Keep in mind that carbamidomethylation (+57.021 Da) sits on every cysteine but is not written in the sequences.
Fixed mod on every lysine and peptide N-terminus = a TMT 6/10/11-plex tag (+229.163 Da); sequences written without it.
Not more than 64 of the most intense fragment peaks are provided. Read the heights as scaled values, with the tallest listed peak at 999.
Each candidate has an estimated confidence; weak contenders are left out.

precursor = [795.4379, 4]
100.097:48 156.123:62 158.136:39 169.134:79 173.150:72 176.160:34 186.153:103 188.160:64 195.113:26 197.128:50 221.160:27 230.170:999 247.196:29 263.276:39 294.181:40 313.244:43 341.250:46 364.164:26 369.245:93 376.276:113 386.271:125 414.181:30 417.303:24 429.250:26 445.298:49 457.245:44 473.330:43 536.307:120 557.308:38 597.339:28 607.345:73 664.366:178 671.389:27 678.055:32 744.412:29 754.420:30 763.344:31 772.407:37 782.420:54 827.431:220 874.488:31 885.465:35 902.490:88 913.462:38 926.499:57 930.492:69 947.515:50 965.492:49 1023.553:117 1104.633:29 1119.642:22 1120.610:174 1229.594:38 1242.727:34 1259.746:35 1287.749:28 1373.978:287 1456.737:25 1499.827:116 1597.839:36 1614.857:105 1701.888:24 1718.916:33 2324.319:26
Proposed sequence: RPMGQMKPDDSKPPVYGACK, 99%
PTMs: only the fixed ones
Chemical formula: C128[13C]16H236N32[15N]4O37S3
Intensity explained: 62%
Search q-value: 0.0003
Neutral mass: 3177.722 Da
Identified fragments: 376.276 is y1+, 536.307 is y2+, 607.345 is y3+, 664.366 is y4+, 827.431 is y5+, 926.499 is y6+, 1023.553 is y7+, 1120.610 is y8+, 386.271 is b1+, 671.389 is b4+, 930.492 is b6+, 1287.749 is b7+, 1499.827 is b9+, 1614.857 is b10+, 1701.888 is b11+, 597.339 is b3-NH3+, 782.420 is b5-NH3+, 913.462 is b6-NH3+, 1597.839 is b10-NH3+, 902.490 is a6+, 1259.746 is a7+, 294.181 is int(PPV), 414.181 is int(PMGQ), 457.245 is int(PPVY), 772.407 is int(PDDSK), 230.170 is tag ion

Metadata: Species: Homo sapiens. The peptides come from proteins digested with trypsin. The data come from Q Exactive.